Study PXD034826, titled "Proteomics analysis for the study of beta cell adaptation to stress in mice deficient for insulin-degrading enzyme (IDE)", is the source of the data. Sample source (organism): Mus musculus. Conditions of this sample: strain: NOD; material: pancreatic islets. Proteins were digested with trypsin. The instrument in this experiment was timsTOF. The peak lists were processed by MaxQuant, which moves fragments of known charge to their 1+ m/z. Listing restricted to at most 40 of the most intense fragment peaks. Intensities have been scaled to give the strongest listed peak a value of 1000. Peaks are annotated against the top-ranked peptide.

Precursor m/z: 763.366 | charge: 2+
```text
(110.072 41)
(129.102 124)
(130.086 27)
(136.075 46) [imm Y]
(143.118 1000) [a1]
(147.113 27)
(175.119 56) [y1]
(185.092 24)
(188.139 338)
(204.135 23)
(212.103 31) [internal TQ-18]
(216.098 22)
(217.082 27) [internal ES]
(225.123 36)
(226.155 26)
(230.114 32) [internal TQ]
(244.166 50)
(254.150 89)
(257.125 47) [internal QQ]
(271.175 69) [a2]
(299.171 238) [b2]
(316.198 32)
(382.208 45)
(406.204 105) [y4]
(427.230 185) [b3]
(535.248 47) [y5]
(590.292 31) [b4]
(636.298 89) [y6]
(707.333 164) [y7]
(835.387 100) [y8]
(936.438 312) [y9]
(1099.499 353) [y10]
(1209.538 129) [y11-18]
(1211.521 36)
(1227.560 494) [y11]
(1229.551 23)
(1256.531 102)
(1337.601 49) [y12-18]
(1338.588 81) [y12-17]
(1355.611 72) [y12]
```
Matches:
#1 (cam)-LQQYTQATESSGR [0.80]
#2 other [0.20]